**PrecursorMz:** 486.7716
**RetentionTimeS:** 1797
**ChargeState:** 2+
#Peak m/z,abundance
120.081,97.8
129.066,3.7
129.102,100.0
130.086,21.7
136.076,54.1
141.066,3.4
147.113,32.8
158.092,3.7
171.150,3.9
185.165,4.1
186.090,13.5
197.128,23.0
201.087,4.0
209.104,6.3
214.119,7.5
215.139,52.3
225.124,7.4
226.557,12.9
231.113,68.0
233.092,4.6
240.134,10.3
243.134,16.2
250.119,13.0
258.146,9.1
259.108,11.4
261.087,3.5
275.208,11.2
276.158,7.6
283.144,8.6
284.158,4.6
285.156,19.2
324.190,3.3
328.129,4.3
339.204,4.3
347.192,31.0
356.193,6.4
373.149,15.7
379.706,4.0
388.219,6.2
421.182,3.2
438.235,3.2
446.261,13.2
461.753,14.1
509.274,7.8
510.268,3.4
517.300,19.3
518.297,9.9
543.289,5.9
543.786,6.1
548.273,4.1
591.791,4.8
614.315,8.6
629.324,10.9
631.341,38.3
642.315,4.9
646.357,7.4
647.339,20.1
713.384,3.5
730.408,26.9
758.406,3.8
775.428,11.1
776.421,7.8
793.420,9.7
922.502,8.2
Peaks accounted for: 147.113 (y1), 276.158 (y2), 347.192 (y3), 446.261 (y4), 517.300 (y5), 631.341 (y6), 730.408 (y7), 243.134 (b2), 129.102 (y1-H2O), 130.086 (y1-NH3), 258.146 (y2-H2O), 614.315 (y6-NH3), 713.384 (y7-NH3), 225.124 (b2-H2O), 324.190 (b3-H2O), 438.235 (b4-H2O), 509.274 (b5-H2O), 215.139 (a2), 285.156 (internal VNA), 356.193 (internal NAVA)
Sequence: ELVNAVAEK
Assignment confidence: confident
Elemental formula: C42H73N11O15; Calculated mass: 971.5288 Da; Mass error: -0.1 ppm; Intensity explained: 44%; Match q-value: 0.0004; From protein: Bacterial nucleoid DNA-binding protein (Ferpe_0009, H9U9H9); Neutral mass: 971.529 Da

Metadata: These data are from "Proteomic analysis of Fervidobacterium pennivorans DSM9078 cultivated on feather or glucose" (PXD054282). The sample was obtained from Fervidobacterium pennivorans DSM 9078. Recorded for this sample: strain: DSM 9078; genome: CP003260. Enzymatic digestion was performed using trypsin. Recorded on Orbitrap Exploris 480.